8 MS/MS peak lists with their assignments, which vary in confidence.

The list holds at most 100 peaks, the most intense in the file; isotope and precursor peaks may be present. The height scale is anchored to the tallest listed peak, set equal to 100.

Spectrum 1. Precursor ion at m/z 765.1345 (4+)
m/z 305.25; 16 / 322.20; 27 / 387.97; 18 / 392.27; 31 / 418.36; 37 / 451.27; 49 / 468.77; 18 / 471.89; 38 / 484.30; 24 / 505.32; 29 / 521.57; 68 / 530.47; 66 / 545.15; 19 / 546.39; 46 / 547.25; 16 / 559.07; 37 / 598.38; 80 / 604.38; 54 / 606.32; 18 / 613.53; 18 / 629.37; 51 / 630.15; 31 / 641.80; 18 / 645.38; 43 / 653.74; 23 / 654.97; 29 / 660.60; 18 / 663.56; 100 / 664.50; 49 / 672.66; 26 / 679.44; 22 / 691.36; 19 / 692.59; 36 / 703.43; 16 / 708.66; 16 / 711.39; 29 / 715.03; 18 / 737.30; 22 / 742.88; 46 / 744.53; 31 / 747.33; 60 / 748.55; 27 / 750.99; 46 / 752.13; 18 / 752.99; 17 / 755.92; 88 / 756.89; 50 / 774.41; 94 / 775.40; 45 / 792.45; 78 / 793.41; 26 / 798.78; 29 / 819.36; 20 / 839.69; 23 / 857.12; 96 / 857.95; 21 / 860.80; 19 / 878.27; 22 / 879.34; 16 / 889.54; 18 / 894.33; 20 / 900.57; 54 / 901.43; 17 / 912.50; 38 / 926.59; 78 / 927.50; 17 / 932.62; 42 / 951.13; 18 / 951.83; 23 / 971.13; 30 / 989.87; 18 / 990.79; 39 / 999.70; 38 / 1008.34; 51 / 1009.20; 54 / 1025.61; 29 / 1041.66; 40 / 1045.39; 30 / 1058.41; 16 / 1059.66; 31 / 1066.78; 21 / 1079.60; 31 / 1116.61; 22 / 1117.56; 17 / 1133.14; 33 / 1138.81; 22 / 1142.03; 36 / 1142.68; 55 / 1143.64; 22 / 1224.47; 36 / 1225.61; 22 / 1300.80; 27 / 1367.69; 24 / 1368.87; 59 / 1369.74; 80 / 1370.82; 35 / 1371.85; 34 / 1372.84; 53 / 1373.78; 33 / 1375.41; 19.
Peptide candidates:
  (+304.21)-LQVEPAVDTSGVQC(+45.99)YGPGIEGQGVFR isolated at M+1, 99%
From protein: Filamin-A (FLNA, P21333)
What each peak is: 305.25 [y2-NH3] | 322.20 [y2] | 418.36 [b1] | 546.39 [b2] | 547.25 [b2+i] | 606.32 [y5] | 645.38 [b3 or y6-H2O] | 663.56 [y6] | 664.50 [y6+i] | 715.03 [y13^2] | 774.41 [b4] | 775.40 [b4+i] | 792.45 [y7] | 793.41 [y7+i] | 857.12 [y16^2] | 889.54 [b14^2] | 900.57 [y17^2] | 951.13 [y18^2] | 971.13 [b15^2] | 999.70 [b16^2] | 1008.34 [y19^2] | 1041.66 [b7] | 1058.41 [y20^2] | 1059.66 [y10] | 1116.61 [y11] | 1117.56 [y11+i] | 1133.14 [b19^2] | 1142.03 [y22^2]

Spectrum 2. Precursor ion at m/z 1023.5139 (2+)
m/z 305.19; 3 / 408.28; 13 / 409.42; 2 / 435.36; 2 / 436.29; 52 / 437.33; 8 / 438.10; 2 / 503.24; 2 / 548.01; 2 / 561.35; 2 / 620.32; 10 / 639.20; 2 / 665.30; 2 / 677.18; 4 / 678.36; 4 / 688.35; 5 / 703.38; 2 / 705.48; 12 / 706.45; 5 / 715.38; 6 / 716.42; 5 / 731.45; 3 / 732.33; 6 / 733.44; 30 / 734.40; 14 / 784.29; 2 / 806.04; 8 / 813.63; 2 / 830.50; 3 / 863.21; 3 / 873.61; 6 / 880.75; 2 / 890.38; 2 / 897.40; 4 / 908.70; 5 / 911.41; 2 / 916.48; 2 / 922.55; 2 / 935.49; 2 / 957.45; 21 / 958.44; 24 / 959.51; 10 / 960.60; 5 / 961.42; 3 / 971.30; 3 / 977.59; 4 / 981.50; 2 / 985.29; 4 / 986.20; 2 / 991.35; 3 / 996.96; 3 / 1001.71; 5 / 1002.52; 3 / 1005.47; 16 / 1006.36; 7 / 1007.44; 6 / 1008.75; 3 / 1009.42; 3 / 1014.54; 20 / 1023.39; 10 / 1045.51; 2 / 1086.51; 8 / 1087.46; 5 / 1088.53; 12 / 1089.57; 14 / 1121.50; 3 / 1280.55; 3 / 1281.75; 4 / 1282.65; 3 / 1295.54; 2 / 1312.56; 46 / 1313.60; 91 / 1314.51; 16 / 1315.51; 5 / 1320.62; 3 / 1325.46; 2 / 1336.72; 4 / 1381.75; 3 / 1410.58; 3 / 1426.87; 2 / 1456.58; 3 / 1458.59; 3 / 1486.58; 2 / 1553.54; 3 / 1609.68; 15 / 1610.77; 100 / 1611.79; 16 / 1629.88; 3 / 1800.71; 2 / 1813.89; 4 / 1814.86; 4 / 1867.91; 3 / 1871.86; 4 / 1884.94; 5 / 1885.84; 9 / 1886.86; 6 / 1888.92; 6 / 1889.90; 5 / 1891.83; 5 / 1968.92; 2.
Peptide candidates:
  (+304.21)-MPSIPEEPEQGELER isolated at M+1, 65%
  (+304.21)-MPSIPEEPEQ(+0.98)GELER, 30%
A deamidated peptide is hard to tell from a heavier isotope of the unmodified one.
From protein: Striated muscle preferentially expressed protein kinase (SPEG, Q15772)
What each peak is (first sequence): 408.28 [a1] | 436.29 [b1] | 437.33 [b1+i] | 620.32 [b3] | 705.48 [a4] | 715.38 [b4-H2O] | 731.45 [y6] | 733.44 [b4] | 734.40 [b4+i] | 830.50 [b5] | 957.45 [y8] | 959.51 [b6] | 960.60 [b6+i] | 1086.51 [y9] | 1087.46 [y9+i] | 1088.53 [b7] | 1295.54 [y11-NH3] | 1312.56 [y11] | 1609.68 [y14] | 1610.77 [b12-H2O]

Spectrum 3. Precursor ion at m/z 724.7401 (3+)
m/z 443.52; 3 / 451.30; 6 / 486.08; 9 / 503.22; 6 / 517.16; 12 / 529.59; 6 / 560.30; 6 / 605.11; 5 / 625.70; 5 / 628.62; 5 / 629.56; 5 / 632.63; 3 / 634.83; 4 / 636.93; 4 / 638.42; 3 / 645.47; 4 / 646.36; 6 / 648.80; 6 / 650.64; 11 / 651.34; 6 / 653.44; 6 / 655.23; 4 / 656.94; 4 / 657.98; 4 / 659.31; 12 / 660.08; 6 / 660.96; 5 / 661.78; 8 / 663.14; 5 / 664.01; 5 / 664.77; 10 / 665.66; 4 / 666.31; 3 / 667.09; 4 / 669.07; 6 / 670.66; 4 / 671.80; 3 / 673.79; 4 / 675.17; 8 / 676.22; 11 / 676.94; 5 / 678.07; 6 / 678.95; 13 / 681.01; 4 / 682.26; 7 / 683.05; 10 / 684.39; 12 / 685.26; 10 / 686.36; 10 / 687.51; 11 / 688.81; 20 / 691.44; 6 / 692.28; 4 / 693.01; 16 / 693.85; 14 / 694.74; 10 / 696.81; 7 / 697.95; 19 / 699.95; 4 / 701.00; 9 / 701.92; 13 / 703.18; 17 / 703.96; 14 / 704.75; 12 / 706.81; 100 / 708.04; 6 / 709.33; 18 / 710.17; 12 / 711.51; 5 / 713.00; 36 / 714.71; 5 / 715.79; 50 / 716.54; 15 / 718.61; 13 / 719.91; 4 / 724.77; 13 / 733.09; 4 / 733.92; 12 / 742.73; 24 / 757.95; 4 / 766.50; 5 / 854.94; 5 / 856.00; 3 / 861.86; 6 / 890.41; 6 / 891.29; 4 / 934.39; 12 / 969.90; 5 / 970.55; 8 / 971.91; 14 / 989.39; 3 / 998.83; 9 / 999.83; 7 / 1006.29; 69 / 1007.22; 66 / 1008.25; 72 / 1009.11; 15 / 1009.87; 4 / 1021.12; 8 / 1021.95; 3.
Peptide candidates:
  (+304.21)-SASSESSSSSSK(+304.21)K(+304.21) isolated at M+1, 30%
What each peak is: 451.30 [y1] | 486.08 [y3^2] | 718.61 [precursor-H2O^3] | 766.50 [b5]

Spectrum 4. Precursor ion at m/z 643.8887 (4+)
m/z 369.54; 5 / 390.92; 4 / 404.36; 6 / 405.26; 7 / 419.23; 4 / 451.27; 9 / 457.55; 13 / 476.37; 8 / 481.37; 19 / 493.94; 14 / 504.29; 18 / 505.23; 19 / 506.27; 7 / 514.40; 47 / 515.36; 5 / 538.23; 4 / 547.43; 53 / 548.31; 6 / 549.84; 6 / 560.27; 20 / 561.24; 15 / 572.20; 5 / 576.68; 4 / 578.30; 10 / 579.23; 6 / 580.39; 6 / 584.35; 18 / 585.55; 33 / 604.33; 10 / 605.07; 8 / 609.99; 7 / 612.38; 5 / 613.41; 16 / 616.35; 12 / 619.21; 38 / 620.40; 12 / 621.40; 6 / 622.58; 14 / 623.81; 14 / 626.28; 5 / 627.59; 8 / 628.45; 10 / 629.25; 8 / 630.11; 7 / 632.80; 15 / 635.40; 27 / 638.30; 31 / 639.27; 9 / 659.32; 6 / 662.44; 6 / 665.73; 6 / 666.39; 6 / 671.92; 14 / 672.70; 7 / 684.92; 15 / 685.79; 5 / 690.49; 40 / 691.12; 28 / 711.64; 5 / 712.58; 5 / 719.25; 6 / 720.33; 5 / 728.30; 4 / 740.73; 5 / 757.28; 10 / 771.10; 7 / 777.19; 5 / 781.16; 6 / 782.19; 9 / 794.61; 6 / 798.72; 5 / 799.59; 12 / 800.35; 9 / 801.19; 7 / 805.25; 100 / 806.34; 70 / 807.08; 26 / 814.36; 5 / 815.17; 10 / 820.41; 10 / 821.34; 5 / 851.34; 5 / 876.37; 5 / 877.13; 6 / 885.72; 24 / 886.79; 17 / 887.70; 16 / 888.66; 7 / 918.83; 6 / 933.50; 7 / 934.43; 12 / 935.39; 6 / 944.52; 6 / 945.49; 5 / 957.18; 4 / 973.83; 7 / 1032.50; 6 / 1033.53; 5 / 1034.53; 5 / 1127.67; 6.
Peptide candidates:
  (+304.21)-K(+304.21)K(+304.21)AEAVVNTVDISER isolated at M+1, 99%
From protein: pre-rRNA 2'-O-ribose RNA methyltransferase FTSJ3 (FTSJ3, Q8IY81)
What each peak is: 504.29 [y4] | 547.43 [b7^3] | 585.55 [b2^2] | 619.21 [y5] | 620.40 [y5+i] | 666.39 [y12^2] | 690.49 [b11^3] | 820.41 [b7^2] | 933.50 [y8] | 1032.50 [y9] | 1033.53 [y9+i]

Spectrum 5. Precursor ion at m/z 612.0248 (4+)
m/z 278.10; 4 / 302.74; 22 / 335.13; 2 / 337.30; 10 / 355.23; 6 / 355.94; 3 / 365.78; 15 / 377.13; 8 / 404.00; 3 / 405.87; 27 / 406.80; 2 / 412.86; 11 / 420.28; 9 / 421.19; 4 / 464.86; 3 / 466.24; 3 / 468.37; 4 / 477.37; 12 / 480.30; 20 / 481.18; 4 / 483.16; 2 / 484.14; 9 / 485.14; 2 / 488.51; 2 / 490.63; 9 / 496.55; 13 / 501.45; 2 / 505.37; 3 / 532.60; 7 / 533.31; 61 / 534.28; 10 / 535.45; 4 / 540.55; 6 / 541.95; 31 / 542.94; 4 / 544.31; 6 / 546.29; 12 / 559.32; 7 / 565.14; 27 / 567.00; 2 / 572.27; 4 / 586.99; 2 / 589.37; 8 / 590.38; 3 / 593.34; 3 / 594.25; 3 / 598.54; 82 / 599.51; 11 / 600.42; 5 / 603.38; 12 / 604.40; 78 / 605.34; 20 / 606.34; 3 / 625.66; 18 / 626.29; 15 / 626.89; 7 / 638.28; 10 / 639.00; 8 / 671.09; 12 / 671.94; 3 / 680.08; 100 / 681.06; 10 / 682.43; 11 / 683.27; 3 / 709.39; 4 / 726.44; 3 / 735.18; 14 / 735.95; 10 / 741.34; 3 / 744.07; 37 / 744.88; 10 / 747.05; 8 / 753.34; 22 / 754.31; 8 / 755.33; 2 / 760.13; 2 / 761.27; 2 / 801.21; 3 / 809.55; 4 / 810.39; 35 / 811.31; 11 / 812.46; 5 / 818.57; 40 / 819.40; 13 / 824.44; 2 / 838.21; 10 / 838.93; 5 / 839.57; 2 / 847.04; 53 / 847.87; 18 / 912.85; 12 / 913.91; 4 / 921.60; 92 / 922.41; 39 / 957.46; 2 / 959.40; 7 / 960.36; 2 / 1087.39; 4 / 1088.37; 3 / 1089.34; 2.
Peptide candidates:
  (+304.21)-DIAC(+45.99)GC(+45.99)QYLEEN(+0.98)HFIHR, 99%
From protein: ALK tyrosine kinase receptor (ALK, Q9UM73)
What each peak is: 412.86 [y6^2] | 420.28 [b1] | 421.19 [b1+i] | 477.37 [y7^2] | 496.55 [y11^3] | 505.37 [a2] | 533.31 [b2] | 534.28 [b2+i] | 541.95 [y8^2] | 546.29 [y12^3] | 565.14 [y13^3] | 572.27 [y4] | 598.54 [y9^2] | 604.40 [b3] | 605.34 [b3+i] | 625.66 [b8^2] | 680.08 [y10^2] | 682.43 [b9^2] | 709.39 [y5] | 744.07 [y11^2] | 747.05 [b10^2] | 753.34 [b4] | 754.31 [b4+i] | 810.39 [b5] | 818.57 [y12^2] | 824.44 [y6] | 847.04 [y13^2] | 921.60 [y14^2] | 959.40 [b6] | 960.36 [b6+i] | 1087.39 [b7] | 1088.37 [b7+i]

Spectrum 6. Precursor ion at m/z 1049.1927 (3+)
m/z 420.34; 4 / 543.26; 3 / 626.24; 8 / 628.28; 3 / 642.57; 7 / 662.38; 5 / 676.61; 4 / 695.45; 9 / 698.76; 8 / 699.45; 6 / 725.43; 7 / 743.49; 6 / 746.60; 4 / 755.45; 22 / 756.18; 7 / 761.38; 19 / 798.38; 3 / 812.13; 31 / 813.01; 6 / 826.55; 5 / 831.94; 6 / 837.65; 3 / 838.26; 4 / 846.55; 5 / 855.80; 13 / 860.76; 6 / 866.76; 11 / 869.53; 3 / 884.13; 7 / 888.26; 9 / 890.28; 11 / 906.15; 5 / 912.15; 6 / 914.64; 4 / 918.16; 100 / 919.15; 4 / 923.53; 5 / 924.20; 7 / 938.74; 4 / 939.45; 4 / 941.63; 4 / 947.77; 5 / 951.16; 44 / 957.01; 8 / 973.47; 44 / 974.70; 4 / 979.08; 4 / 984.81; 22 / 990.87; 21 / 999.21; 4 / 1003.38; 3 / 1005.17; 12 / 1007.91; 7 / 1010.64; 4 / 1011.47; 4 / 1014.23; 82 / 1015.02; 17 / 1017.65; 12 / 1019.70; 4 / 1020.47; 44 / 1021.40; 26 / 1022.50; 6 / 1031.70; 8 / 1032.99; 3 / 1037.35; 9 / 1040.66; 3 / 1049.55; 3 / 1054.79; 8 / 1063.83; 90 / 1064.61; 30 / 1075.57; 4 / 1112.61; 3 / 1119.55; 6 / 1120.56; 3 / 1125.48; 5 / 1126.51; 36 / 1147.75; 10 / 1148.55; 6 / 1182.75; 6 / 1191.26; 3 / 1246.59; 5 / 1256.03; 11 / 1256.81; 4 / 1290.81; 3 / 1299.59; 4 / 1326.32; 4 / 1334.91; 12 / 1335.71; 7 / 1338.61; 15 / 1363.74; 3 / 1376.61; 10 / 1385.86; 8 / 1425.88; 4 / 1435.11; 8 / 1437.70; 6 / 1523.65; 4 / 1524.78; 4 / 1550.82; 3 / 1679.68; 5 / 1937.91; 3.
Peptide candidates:
  (+304.21)-FQDHQDHALLLSTTDVPASESATVTSA, 99%
From protein: ALK tyrosine kinase receptor (ALK, Q9UM73)
What each peak is: 695.45 [b3] | 698.76 [b9^2] | 755.45 [b10^2] | 812.13 [b11^2] | 855.80 [b12^2] | 890.28 [b22^3] | 906.15 [b13^2] | 923.53 [y10] | 990.87 [b25^3] | 1005.17 [b15-H2O^2] | 1014.23 [b15^2] | 1020.47 [y11] | 1021.40 [y11+i] | 1054.79 [b16-H2O^2] | 1063.83 [b16^2] | 1075.57 [b6] | 1119.55 [y12] | 1120.56 [y12+i] | 1147.75 [b18^2] | 1191.26 [b19^2] | 1256.03 [b20^2] | 1334.91 [b22^2] | 1338.61 [y26-H2O^2] | 1376.61 [b23-H2O^2 or b23-NH3^2] | 1523.65 [y16] | 1524.78 [y16+i]

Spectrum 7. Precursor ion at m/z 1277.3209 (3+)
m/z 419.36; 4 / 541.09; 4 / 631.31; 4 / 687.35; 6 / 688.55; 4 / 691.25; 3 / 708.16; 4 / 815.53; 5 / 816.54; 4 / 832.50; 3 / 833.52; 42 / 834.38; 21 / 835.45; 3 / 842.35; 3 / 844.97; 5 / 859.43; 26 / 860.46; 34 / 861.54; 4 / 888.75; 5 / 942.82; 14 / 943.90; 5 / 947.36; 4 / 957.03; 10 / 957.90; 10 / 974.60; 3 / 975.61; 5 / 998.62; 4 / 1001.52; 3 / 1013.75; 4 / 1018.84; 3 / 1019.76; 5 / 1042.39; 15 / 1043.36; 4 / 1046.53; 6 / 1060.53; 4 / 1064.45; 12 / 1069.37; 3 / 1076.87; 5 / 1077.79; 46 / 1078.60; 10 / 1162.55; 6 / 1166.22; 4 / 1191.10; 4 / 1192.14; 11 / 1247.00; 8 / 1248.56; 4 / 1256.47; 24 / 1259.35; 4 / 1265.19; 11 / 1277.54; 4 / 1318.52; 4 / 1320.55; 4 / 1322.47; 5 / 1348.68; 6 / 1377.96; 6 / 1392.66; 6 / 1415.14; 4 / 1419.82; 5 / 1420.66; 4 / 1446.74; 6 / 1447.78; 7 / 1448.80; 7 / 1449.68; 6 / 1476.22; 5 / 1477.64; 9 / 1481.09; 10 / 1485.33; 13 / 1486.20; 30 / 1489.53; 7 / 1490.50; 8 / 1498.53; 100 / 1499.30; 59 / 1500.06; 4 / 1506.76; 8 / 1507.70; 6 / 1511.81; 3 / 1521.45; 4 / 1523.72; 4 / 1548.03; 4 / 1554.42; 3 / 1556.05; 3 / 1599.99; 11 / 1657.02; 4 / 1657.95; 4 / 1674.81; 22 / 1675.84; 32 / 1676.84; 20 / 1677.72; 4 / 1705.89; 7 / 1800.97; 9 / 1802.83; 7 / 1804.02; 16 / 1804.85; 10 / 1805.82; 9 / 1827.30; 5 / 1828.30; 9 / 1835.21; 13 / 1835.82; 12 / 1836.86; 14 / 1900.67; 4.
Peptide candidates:
  (+304.21)-N(+0.98)VLSDSRPAMAPGSSHLGAPASTTTAADATPSGSLAR isolated at M+2, 75%
  (+304.21)-NVLSDSRPAMAPGSSHLGAPASTTTAADATPSGSLAR isolated at M+3, 15%
A deamidated peptide is hard to tell from a heavier isotope of the unmodified one.
From protein: Coronin-1B (CORO1B, Q9BR76)
What each peak is (first sequence): 687.35 [y7] | 844.97 [b14^2] | 859.43 [y9] | 957.03 [b16^2] | 974.60 [y10] | 1077.79 [b19^2] | 1191.10 [y26^2] | 1247.00 [b23-H2O^2 or b23-NH3^2] | 1447.78 [b11] | 1448.80 [b11+i] | 1485.33 [b28^2] | 1506.76 [y16] | 1507.70 [y16+i] | 1674.81 [y18] | 1802.83 [y20] | 1827.30 [b36^2]

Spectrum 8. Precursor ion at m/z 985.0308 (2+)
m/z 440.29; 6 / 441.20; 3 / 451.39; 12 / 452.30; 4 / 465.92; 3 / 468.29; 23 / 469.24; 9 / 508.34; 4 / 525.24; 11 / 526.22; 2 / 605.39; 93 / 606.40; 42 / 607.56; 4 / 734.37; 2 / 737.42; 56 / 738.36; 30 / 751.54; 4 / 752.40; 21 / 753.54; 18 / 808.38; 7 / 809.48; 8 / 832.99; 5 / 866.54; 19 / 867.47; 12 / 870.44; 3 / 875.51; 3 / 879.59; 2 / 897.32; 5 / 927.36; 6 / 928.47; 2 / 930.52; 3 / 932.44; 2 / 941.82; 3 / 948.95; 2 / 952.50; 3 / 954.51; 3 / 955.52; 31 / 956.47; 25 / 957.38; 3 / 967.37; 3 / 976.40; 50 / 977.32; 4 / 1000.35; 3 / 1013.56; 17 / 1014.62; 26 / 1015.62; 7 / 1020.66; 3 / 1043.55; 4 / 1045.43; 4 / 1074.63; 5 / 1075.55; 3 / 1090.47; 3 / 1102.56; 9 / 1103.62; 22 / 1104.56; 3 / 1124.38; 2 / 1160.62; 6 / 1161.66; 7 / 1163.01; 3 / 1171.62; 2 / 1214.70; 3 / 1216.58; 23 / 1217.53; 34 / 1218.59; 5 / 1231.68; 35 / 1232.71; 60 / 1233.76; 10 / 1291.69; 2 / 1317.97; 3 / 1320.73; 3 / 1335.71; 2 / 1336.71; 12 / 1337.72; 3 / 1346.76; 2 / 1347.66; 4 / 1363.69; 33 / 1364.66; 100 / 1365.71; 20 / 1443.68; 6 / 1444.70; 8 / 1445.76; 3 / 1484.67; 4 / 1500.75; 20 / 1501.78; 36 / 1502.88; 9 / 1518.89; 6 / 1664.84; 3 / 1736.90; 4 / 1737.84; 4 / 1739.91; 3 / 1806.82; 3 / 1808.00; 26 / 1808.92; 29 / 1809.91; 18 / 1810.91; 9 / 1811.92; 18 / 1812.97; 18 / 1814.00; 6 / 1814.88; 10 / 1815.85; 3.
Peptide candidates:
  (+304.21)-YGPDAFFNFPGK(+304.21) isolated at M+1, 95%
  (+304.21)-YGPDAFFN(+0.98)FPGK(+304.21), 5%
A deamidated peptide is hard to tell from a heavier isotope of the unmodified one.
From protein: Lipopolysaccharide-responsive and beige-like anchor protein (LRBA, P50851)
What each peak is (first sequence): 440.29 [a1] | 451.39 [y1] | 452.30 [y1+i] | 468.29 [b1] | 469.24 [b1+i] | 508.34 [y2] | 525.24 [b2] | 526.22 [b2+i] | 605.39 [y3] | 606.40 [y3+i] | 734.37 [y4-H2O] | 737.42 [b4] | 738.36 [b4+i] | 752.40 [y4] | 808.38 [b5] | 866.54 [y5] | 867.47 [y5+i] | 955.52 [b6] | 976.40 [precursor-NH3^2] | 1013.56 [y6] | 1102.56 [b7] | 1160.62 [y7] | 1214.70 [y8-NH3] | 1216.58 [b8] | 1231.68 [y8] | 1335.71 [a9] | 1346.76 [y9] | 1363.69 [b9] | 1500.75 [y11]

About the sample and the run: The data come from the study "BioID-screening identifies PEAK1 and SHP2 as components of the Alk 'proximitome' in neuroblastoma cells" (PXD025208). Sample organism: Homo sapiens. Conditions of this sample: strain: neuroblastoma cell line expressing inducible ALK-BirA*; material: cells; extract: streptavidin pull-down of biotinylated proteins. Enzyme used for proteolysis: trypsin. Instrument: Orbitrap Fusion Lumos, CID. MS2 resolution: low (0.5 m/z tolerance).